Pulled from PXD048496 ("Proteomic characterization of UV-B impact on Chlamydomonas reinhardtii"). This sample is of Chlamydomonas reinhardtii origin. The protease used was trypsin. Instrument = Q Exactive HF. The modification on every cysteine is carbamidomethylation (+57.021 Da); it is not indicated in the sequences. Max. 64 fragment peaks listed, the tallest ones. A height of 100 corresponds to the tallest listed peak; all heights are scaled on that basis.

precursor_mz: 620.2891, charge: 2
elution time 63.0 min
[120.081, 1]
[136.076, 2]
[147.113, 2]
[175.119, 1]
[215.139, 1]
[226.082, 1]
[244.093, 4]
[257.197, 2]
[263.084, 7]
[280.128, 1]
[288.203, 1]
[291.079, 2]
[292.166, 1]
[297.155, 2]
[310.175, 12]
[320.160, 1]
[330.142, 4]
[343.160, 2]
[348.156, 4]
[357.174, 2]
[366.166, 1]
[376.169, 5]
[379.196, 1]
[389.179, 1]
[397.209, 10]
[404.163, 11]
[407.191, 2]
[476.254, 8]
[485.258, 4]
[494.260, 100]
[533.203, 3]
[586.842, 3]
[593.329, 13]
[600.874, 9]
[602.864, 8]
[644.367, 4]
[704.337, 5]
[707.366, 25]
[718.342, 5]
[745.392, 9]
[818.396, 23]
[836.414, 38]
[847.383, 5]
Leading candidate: AM[+15.9949]GQEM[+15.9949]INSVK
Match confidence: 90%
Other candidates: none
Molecular formula: C49H86N14O19S2
Monoisotopic mass: 1238.5635 Da
Precursor mass error: +0.1 ppm
Explained intensity: 29%
Bond coverage: 3 of 10
From protein: Eukaryotic translation initiation factor 5A (CHLRE_02g097400v5, A8I297)
Protein positions: 148-158
Neutral mass: 1238.564 Da
Residues the ladder does not order: A1-Q4, M6-V10
Matched peaks: 147.113 -> y1; 404.163 -> b4; 533.203 -> b5; 707.366 -> y6; 818.396 -> y7-H2O; 836.414 -> y7